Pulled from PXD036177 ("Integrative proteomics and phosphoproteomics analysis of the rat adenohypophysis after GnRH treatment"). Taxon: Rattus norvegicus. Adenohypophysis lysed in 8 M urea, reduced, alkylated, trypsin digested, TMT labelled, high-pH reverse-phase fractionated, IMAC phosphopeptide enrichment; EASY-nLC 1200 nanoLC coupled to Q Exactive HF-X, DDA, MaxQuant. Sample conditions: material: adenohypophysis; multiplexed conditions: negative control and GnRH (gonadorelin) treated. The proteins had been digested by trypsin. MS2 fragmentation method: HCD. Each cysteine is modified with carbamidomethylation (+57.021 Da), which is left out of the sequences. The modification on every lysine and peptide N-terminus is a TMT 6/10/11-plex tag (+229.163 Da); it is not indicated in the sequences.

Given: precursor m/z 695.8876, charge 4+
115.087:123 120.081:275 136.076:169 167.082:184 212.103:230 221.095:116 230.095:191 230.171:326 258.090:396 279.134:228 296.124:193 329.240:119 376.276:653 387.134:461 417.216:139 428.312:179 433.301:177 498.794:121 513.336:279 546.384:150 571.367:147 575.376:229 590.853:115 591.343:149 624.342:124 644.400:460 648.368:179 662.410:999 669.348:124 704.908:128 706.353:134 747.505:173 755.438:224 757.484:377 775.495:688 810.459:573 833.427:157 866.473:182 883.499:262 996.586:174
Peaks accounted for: 376.276 y1; 513.336 y2; 755.438 y4; 883.499 y5; 996.586 y6; 498.794 y6++; 590.853 y8++; 648.368 y9++; 704.908 y10++; 810.459 y12++; 669.348 y15+++; 329.240 b1; 428.312 b2; 575.376 b3; 662.410 b4; 775.495 b5; 866.473 y5-NH3; 644.400 b4-H2O; 757.484 b5-H2O; 212.103 PN internal; 230.095 PC-CO internal; 258.090 PC internal; 387.134 PCE internal; 120.081 imm F; 230.171 whole tag
Suggested sequence: VVFSIPCEPNLDALIQNQHK
Confidence: 0.99
Mods: only the fixed ones
Formula: C119[13C]8H204N30[15N]2O35S
Error: +4.2 ppm
Matched intensity: 77%
Cleavages seen: 14 of 19
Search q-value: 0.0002
Protein match: 5'-3' exoribonuclease 1 (Xrn1, D4ABN8)
Residues: 887-906
Protein's organism: Rattus norvegicus
Residues the ladder does not order: P6-E8, P9-N10, A13-L14, N17-Q18